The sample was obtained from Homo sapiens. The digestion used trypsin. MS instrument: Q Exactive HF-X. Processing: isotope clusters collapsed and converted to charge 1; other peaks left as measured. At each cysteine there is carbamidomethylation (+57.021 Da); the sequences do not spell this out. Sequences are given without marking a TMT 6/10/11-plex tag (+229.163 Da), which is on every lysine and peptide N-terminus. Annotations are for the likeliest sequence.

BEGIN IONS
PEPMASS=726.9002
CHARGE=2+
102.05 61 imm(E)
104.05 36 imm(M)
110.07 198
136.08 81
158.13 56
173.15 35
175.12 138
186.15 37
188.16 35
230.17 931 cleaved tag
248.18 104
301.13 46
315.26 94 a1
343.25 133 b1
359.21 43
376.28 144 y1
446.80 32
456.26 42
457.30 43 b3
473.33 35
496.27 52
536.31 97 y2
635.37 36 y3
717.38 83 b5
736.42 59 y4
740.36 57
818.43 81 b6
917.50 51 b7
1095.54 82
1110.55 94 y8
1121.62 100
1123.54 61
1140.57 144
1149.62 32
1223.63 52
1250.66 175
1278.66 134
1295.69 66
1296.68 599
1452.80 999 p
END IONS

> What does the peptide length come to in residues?
9 residues long.

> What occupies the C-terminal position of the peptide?
K = lysine.

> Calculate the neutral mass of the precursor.
1451.786 Da, from (m/z − 1.00728) × 2.

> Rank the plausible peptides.
#1 LGGMETVCK [99%]

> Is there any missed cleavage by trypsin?
The peptide contains none.

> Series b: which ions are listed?
b1, b3, b5, b6 and b7.

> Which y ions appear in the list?
y1, y2, y3, y4 and y8.